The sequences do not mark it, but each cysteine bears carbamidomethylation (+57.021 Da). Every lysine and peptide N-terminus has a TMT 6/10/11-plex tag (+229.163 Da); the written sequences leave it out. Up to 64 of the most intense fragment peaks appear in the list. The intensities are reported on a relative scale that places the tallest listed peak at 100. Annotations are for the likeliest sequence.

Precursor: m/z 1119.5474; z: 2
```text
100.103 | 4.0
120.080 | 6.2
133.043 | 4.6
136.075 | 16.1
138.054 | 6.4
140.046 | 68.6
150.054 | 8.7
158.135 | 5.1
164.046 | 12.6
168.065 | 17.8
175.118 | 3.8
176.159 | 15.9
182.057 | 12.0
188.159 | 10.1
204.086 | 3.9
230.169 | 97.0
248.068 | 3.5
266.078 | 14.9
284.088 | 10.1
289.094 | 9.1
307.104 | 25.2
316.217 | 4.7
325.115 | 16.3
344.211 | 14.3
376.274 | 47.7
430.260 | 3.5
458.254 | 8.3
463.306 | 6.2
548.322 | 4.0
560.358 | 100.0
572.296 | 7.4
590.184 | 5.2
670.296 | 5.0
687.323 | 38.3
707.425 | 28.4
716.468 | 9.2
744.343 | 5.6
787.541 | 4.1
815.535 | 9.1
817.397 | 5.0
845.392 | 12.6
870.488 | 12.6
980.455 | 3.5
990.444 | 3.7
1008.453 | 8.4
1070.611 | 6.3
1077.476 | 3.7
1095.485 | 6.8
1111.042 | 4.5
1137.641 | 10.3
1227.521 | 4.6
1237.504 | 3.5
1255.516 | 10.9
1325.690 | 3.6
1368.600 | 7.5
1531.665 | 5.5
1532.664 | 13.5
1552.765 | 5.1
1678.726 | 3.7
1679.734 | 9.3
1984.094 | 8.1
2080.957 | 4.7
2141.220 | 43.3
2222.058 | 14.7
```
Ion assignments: y3 = 560.358 | whole tag = 230.169 | y1 = 376.274 | b4 = 687.323 | y4 = 707.425 | immonium Y = 136.075 | b1 = 344.211 | b6 = 845.392 | y5 = 870.488 | b9 = 1255.516 | b7 = 1008.453 | b2 = 458.254 | b10 = 1368.600 | b3 = 572.296 | b8 = 1095.485 | y2 = 463.306 | immonium F = 120.080 | b5 = 744.343 | b11 = 1531.665 | b4-17 = 670.296 | a6 = 817.397 | a1 = 316.217 | a9 = 1227.521 | immonium C(cam) = 133.043 | b12 = 1678.726 | b8-18 = 1077.476 | b7-18 = 990.444 | b9-18 = 1237.504 | a2 = 430.260 | a7 = 980.455 | int SC = 248.068
Possible sequences:
#1 NNNDGTYSCIYFPSK, 99%
Modified residues: only the fixed ones; Formula: C93[13C]8H150N22[15N]2O31S; Intensity explained: 55%; Bond coverage: 14 of 14; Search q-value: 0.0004; Protein's organism: Nematostella vectensis

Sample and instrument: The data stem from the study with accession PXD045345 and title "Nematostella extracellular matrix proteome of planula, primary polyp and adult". The biological source of the sample is Nematostella vectensis. Cleavage enzyme: trypsin. Mass spectrometer: Q Exactive.